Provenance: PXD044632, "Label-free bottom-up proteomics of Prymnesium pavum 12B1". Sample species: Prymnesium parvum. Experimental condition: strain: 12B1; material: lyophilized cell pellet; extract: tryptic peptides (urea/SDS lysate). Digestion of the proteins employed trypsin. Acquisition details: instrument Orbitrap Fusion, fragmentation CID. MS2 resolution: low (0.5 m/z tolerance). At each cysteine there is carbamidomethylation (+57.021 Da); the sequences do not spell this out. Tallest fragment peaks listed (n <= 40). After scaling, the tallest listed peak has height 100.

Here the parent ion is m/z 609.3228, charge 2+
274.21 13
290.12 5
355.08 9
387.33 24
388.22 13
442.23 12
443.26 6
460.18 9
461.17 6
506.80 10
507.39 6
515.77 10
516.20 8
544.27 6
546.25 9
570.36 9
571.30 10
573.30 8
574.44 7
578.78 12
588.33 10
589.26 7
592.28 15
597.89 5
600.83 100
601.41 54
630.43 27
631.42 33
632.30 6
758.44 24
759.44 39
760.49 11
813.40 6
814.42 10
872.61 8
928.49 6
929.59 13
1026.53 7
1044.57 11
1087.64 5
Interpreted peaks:
| m/z | ion |
|---|---|
| 274.21 | y2 +VR |
| 387.33 | y3 +L |
| 573.30 | y4 +W |
| 630.43 | y5 +G |
| 758.44 | y6 +Q |
| 928.49 | y8 +GL |
| 290.12 | b3 +MGT |
| 460.18 | b5 +GL |
| 588.33 | b6 +Q |
| 442.23 | b5-H2O |
| 570.36 | b6-H2O |
| 571.30 | b6-NH3 |
| 813.40 | b8-H2O |
| 814.42 | b8-NH3 |
| 1026.53 | b10-NH3 |
Sequences that fit:
1. MGTGLQGWLVR (firm)
PTMs: none
Monoisotopic mass: 1216.6387 Da
Precursor error: -6.2 ppm
Share of listed intensity explained: 30%
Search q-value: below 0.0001
Taxon: Prymnesium parvum
Precursor neutral mass: 1216.631 Da
Residues the ladder does not order: M1-T3, G4-L5, V10-R11